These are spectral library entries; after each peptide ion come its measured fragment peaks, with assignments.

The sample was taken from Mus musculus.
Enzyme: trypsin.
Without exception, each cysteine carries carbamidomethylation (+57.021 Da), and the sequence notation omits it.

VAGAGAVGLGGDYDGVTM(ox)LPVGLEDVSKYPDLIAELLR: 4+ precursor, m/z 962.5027
120.081,15
129.102,15
136.076,19 immonium Y
147.112,5
167.081,5
169.133,7 internal-PV-CO
175.119,10 y1
197.128,6 internal-PV
228.133,9 b3
231.079,5 internal-TM(ox)-H2O
233.131,7
249.090,16 internal-TM(ox)
254.149,6 internal-PVG
267.149,9
271.176,5 y2-NH3
295.144,15
328.160,7
356.193,7 b5
362.174,5 internal-TM(ox)L
367.234,4 internal-LPVG
382.210,5
399.233,7 a6
408.228,10
427.227,14 b6
496.277,5 internal-PVGLE
498.302,7 a7
508.286,5 b7-H2O
526.299,14 b7
565.301,5 b8-H2O
583.318,6 b8
597.332,5
601.361,8 y5
611.301,9 internal-PVGLED
696.404,13 b9
698.447,10
709.726,7 y19+++
710.378,7
721.843,5
827.535,10 y7
880.973,5 y15++
925.490,11
966.023,21 y17++
1015.559,8 y18++
1018.057,5
1039.614,43 y9
1064.088,100 y19++
1070.537,6 b13-H2O
1088.561,11
1120.641,20 y20++
1182.652,5
1183.116,6
1183.643,8
1194.151,9 y21++
1202.678,23 y10
1203.696,10
1212.678,9 y22-CH4SO++
1213.650,5
1244.673,19 y22++
1260.591,11 b15
1330.755,7 y11
1359.662,6 b16
1417.801,15 y12
1516.839,5
1631.890,4 y14
Est. probability: 0.99

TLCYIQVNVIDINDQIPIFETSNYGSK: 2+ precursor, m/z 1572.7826
126.055,8
133.043,13 immonium C(cam)
138.055,20
144.066,5
168.066,9
186.076,11
204.087,31
215.139,5 b2
242.149,4 internal-IQ
274.091,6
284.160,7
291.166,10 y3
296.106,7 internal-CY-CO
324.101,12 internal-CY
342.175,4 internal-QVN
357.158,4 b3-H2O
366.140,8
375.169,20 b3
405.213,5 internal-YIQ
424.212,4
437.185,13 internal-LCY
441.245,5 internal-QVNV
447.225,11
454.229,9 y4
487.256,5 internal-PIFE
510.237,4 a4
520.221,11 b4-H2O
538.230,18 b4
554.331,4
565.242,8 internal-CYIQ
568.272,8 y5
588.299,5 internal-PIFET
623.320,5 a5
633.305,12 b5-H2O
651.317,13 b5
655.301,14 y6
664.310,5
669.358,3
699.327,4
747.346,3
756.351,22 y7
761.364,8 b6-H2O
762.358,4
765.361,4
779.373,9 b6
860.427,9 b7-H2O
877.421,4
878.441,17 b7
885.393,15 y8
952.435,4
975.460,5 b8-NH3
992.481,6 b8
1032.463,25 y9
1074.525,5 b9-NH3
1091.555,16 b9
1224.583,7 y11-H2O
1225.580,9 y11-NH3
1242.599,100 y11
1355.690,8 y12
1466.728,3 y13-NH3
1483.748,4 y13
1598.765,4 y14
1712.816,7 y15
1940.925,5 y17
Est. probability: 0.99

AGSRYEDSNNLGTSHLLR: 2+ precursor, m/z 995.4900
110.072,10 immonium H
157.108,5 y1-H2O
175.119,44 y1
213.187,6
227.113,4
284.134,7
355.171,8 b4-NH3
367.198,8
372.198,13 b4
401.286,4 y3
460.184,7
531.217,10
538.347,4 y4
578.651,4
625.377,5 y5
664.307,10 b6
682.314,4
707.348,7
730.068,5
762.303,6 b7-NH3
779.332,100 b7
779.489,7
781.351,8
783.448,13 y7
786.344,9 b15-H2O++
795.341,8 b15++
795.854,9
808.802,4
837.891,5
838.390,6
851.899,8 b16++
866.360,5 b8
896.536,7 y8
908.436,7 b17++
931.462,4 y16++
947.971,4
964.458,5
965.470,11
965.973,21
971.474,5
971.977,6
973.474,13
977.973,13
978.476,19
978.964,15
980.474,5
980.986,9
986.489,33 precursor-H2O++
986.981,100 precursor-NH3++
1010.574,6 y9
1095.425,4
1124.610,6 y10
1195.622,5
1211.649,85 y11
1211.962,5
1213.644,7
1326.684,12 y12
1345.626,4
1452.639,6 b14
1455.676,6
1618.783,8 y14
1619.769,10
1802.445,4
1815.858,11 b17
Est. probability: 0.99